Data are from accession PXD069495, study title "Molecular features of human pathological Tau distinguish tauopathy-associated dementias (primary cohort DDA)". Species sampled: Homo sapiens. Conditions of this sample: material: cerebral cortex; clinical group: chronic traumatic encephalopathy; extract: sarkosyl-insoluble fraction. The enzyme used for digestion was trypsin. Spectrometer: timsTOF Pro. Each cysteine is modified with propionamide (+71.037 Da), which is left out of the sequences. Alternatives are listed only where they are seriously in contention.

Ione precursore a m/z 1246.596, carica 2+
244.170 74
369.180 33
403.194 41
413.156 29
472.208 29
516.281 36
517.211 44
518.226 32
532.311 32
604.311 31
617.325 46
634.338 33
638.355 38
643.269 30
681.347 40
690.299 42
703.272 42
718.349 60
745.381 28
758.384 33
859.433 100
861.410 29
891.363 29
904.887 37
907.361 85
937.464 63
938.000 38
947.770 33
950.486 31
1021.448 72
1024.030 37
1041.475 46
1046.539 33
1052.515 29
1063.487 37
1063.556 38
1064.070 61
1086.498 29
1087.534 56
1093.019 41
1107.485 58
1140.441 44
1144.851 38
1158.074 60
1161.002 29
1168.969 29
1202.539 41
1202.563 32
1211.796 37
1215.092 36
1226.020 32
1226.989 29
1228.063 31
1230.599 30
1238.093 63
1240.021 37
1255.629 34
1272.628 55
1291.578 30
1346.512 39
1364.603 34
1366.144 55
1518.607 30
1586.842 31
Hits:
1. CGVADGEGFLSIWQVNQTASNPK - 0.90
Modifications: only the fixed ones; Chemical formula: C108H166N30O36S; Calculated monoisotopic mass: 2491.1802 Da; Backbone bonds with an ion: 10 of 22; Protein match: DmX-like protein 2 (DMXL2, Q8TDJ6); Residues: 2821-2843; Neutral mass: 2491.177 Da; Stretches of unproven order: C1-D5, G6-E7, G8-F9, L10-S11, W13-V15, A19-N21, P22-K23
Peaks accounted for:
y2	244.170
y5	516.281
b5	517.211
y6	617.325
b7	703.272
y7	745.381
y8	859.433
b9	907.361
b11	1107.485
b12-18	1202.563
precursor-17^2	1238.093
y11-17	1255.629
y11	1272.628